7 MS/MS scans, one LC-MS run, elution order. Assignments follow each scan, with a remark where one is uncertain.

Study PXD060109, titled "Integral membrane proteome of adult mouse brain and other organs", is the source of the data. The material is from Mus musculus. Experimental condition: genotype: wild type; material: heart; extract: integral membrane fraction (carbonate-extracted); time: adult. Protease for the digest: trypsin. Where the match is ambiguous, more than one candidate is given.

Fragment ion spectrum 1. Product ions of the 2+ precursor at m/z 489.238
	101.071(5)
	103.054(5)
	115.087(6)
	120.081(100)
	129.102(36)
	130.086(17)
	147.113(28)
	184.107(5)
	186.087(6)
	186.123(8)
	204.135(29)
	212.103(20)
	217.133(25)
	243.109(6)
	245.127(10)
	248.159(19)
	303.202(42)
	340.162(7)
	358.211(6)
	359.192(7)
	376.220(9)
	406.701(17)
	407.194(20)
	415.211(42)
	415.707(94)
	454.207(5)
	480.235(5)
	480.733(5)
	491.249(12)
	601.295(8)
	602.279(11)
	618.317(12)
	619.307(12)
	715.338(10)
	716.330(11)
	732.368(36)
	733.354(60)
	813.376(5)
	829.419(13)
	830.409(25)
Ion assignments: 120.081 [F immonium]; 415.707 [y7^2+]; 733.354 [y6]; 129.102 [y1-18]; 147.113 [y1]; 830.409 [y7]; 217.133 [a2]; 407.194 [y7-17^2+]; 212.103 [int. PN]; 248.159 [y2]; 130.086 [y1-17]; 406.701 [y7-18^2+]; 491.249 [y4]; 619.307 [y5]; 716.330 [y6-17]; 602.279 [y5-17]; 715.338 [y6-18]; 245.127 [b2]; 376.220 [y3]; 601.295 [y5-18]; 359.192 [y3-17]; 340.162 [int. PNQ]; 358.211 [y3-18]; 243.109 [int. NQ]; 184.107 [int. PN-28]; 480.733 [prec-17^2+]; 813.376 [y7-17]; 480.235 [prec-18^2+]; 101.071 [Q immonium]
Peptide: FPNQN(deam)QTK
ID confidence: 98%
Other contenders: none in contention
Matched intensity: 75%
Bond coverage: 7 of 7

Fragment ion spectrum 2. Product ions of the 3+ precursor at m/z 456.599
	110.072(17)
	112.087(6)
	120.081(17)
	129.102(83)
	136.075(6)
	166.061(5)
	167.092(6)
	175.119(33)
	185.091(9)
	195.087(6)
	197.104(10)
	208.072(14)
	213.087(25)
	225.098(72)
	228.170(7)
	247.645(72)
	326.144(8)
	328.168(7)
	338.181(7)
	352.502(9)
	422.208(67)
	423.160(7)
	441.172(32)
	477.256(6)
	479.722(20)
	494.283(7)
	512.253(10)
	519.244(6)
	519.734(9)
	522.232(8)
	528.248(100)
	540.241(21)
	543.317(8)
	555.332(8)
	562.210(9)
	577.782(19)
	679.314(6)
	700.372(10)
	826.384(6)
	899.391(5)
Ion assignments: 175.119 [y1]; 700.372 [y7]; 555.332 [b5]; 112.087 [R-17 immonium]
Peptide: KPMVVLGS(-h2o)SALQR
ID confidence: 20%
Other contenders: KPMVVLGSS(-h2o)ALQR (prob. 20%)
The fragments leave the site open.

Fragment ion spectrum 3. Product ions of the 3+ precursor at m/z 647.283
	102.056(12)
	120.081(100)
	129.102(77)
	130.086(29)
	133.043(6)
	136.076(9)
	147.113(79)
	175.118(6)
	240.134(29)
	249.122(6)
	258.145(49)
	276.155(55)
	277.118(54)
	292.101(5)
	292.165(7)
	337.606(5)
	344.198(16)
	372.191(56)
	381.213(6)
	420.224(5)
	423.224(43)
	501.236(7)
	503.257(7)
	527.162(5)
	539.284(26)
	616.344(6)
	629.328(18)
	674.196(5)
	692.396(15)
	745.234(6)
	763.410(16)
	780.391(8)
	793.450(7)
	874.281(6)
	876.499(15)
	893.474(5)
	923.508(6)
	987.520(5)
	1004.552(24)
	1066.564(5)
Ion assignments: 147.113 [y1]; 129.102 [y1-18]; 130.086 [y1-17]; 692.396 [y6]; 102.056 [E immonium]; 136.076 [Y immonium]; 793.450 [y7]; 381.213 [y3]; 874.281 [b7]; 745.234 [b6]; 133.043 [C(cam) immonium]; 1066.564 [y9]; 337.606 [b5^2+]; 527.162 [b4]; 674.196 [b5]
Peptide: HN(deam)NC(cam)M(ox)AEC(cam)LTPTIYAK
ID confidence: 65%
Other contenders: HNN(deam)C(cam)M(ox)AEC(cam)LTPTIYAK (prob. 35%)
The fragments leave the site open.

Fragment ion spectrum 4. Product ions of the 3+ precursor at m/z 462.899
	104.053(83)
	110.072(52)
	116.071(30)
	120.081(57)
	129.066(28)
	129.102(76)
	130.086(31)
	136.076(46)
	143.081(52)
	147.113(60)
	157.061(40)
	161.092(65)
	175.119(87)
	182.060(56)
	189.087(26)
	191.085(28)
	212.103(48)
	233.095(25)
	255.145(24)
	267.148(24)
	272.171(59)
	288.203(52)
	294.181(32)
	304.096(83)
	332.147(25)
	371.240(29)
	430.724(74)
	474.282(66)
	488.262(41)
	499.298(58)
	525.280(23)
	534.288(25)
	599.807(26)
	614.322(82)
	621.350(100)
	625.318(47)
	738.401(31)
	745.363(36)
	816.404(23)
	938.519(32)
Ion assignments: 104.053 [M immonium]; 129.102 [y1-18]; 161.092 [a2]; 147.113 [y1]; 120.081 [F immonium]; 110.072 [H immonium]; 625.318 [y4]; 488.262 [y3]; 294.181 [y2]; 938.519 [y7]; 130.086 [y1-17]; 738.401 [y5]; 189.087 [b2]; 599.807 [y9^2+]; 534.288 [y8^2+]; 525.280 [y8-18^2+]
Peptide: TSMESLIHH(cam)FK
ID confidence: 85%
Other contenders: none in contention
Matched intensity: 38%
Bond coverage: 8 of 10

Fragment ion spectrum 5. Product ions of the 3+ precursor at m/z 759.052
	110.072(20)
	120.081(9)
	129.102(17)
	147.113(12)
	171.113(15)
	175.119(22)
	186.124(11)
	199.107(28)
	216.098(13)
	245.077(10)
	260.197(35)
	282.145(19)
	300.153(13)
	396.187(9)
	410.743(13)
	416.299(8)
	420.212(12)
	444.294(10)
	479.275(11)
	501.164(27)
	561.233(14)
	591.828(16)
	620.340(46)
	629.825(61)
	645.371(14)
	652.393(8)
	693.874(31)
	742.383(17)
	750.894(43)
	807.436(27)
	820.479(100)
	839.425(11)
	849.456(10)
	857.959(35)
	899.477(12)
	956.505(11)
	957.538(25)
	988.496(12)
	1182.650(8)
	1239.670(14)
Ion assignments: 820.479 [y8]; 620.340 [y12^2+]; 750.894 [y14^2+]; 857.959 [y16^2+]; 693.874 [y13^2+]; 199.107 [b2]; 807.436 [y15^2+]; 957.538 [y9]; 175.119 [y1]; 110.072 [H immonium]; 282.145 [b3-18]; 742.383 [y14-17^2+]; 591.828 [y11^2+]; 171.113 [a2]; 561.233 [b5]; 1239.670 [y12]; 410.743 [y8^2+]; 300.153 [b3]; 216.098 [int. TN]; 988.496 [y18^2+]; 956.505 [y18-64^2+]; 479.275 [y9^2+]; 444.294 [y4]; 120.081 [F immonium]; 396.187 [b4-18]; 1182.650 [y11]; 652.393 [y6]
Peptide: (fo)-AVTNM(ox)TLNFGPQHPAAHGVLR
ID confidence: 85%
Other contenders: none in contention
Matched intensity: 71%
Bond coverage: 13 of 20

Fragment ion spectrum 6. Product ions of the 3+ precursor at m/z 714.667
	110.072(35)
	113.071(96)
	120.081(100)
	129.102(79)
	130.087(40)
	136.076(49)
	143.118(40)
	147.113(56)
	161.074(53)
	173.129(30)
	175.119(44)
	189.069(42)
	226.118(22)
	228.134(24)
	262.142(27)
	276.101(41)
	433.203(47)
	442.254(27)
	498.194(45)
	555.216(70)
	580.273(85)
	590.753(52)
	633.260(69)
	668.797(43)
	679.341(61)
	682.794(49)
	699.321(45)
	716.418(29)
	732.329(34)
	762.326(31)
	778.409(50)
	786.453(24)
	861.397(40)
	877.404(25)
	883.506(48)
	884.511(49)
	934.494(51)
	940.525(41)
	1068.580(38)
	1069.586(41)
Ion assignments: 120.081 [F immonium]; 580.273 [y5]; 129.102 [y1-18]; 679.341 [y6]; 147.113 [y1]; 161.074 [a2]; 934.494 [y9]; 778.409 [y7]; 433.203 [y4]; 699.321 [y13^2+]; 189.069 [b2]; 276.101 [b3]; 130.087 [y1-17]; 262.142 [y2]; 877.404 [y16^2+]
Peptide: GMSLNLEPDNVGVVVFGNDK with a calcium ion in place of two protons (+37.947 Da) (unlocalised)
ID confidence: 90%
Other contenders: none in contention

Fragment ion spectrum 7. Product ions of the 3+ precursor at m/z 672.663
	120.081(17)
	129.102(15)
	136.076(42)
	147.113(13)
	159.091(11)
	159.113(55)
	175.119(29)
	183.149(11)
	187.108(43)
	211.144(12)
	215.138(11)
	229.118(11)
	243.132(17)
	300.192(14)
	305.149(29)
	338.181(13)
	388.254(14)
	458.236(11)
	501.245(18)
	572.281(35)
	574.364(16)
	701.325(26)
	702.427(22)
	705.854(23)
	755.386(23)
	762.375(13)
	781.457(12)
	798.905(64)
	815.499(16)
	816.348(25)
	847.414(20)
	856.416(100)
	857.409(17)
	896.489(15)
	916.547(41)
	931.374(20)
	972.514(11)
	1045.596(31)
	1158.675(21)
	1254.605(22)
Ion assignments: 856.416 [y14^2+]; 798.905 [y13^2+]; 159.113 [int. SV-28]; 187.108 [int. SV]; 136.076 [Y immonium]; 572.281 [y4]; 305.149 [b2]; 175.119 [y1]; 701.325 [y5]; 816.348 [y6]; 755.386 [y12^2+]; 705.854 [y11^2+]; 1254.605 [y10]; 931.374 [y7]; 847.414 [y14-18^2+]; 501.245 [y3]; 762.375 [b6]; 338.181 [y2]; 211.144 [int. PL]; 229.118 [int. LD]; 458.236 [int. DSVR]; 183.149 [int. PL-28]; 972.514 [b8]
Peptide: (fo)-YLDSVRPLLDDEAYYR
ID confidence: 85%
Other contenders: none in contention
Matched intensity: 69%
Bond coverage: 13 of 15